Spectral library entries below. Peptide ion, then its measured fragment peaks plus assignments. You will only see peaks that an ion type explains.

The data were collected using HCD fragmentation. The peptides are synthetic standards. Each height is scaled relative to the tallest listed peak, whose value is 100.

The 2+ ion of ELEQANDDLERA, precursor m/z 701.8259
102.054 6 a1
215.139 22 a2
225.123 18 b2-H2O
240.098 12 EQ-H2O internal
243.134 19 b2
246.156 32 y2
258.108 20 EQ internal
354.166 27 b3-H2O
371.192 13 LEQ internal
372.176 26 b3
375.198 30 y3
482.226 38 b4-H2O
488.284 13 y4
500.237 16 b4
507.237 8 y9-H2O++
516.244 25 y9++
553.263 32 b5-H2O
571.272 19 b5
571.757 7 y10-H2O++
572.253 22 y10-NH3++
580.762 46 y10++
603.309 17 y5
628.797 6 y11-NH3++
637.307 11 y11++
648.299 15 b11-H2O++
657.301 17 b11++
667.305 10 b6-H2O
692.821 49 prec-H2O++
693.319 54 prec-NH3++
718.337 34 y6
800.334 7 b7
814.374 7 y7-H2O
815.361 9 y7-NH3
832.379 100 y7
886.397 7 y8-NH3
903.418 100 y8
915.370 5 b8
1014.451 13 y9-NH3
1031.476 50 y9
1157.489 7 b10
1160.518 23 y10
Est. probability: 0.99